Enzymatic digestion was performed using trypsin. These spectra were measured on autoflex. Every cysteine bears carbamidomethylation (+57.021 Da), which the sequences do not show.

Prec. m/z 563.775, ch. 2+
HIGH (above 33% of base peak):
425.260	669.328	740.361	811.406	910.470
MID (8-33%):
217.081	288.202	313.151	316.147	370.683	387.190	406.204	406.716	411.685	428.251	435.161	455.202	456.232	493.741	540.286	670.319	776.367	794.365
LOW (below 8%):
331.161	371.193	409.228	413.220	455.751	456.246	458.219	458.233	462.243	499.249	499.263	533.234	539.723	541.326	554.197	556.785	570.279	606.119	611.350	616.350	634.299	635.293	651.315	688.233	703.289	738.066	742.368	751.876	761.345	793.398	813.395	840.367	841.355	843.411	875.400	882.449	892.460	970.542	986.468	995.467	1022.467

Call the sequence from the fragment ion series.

The precursor ion (m/z 563.775, charge 2+) has a neutral mass of 1125.535 Da.

y ladder from the C-terminus, baseline water + proton = 19.018:
y2 288.202: +269.184 = perhaps L/I + R (order unknown)
y3 425.260: +137.058 = H
y4 540.286: +115.026 = perhaps D
y5 669.328: +129.042 = E
y6 740.361: +71.033 = A
y7 811.406: +71.045 = A
y8 910.470: +99.064 = V
From the final y ion to the whole peptide (MH+): 216.07 = perhaps D + T, or E + S (order unknown)

Take a proton (1.007) as the start and read the b series from the N-terminus:
b2 217.081: +216.074 = perhaps D + T, or E + S (order unknown)
b3 316.147: +99.066 = V
b5 458.219: +142.072 = perhaps A + A

Putting the steps together: {216.074}VAAE{115.026}H{269.184}. This is not a full sequence.

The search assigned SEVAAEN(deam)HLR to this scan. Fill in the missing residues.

SE accounts for the 216.074 gap (calc. 216.075).
N(deam) accounts for the 115.026 gap (calc. 115.027).
LR accounts for the 269.184 gap (calc. 269.185).
Total: 1125.541 Da calculated, 1125.535 Da from the precursor.

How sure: 99%
What each peak is:
ion	m/z
b2	217.081
y2	288.202
b3	316.147
y6++	370.683
int. EVAA	371.193
y7++	406.204
y3	425.260
b5	458.219
y4	540.286
y5-H2O	651.315
y5	669.328
y6	740.361
y7-H2O	793.398
y7	811.406
y8-H2O	892.460
y8	910.470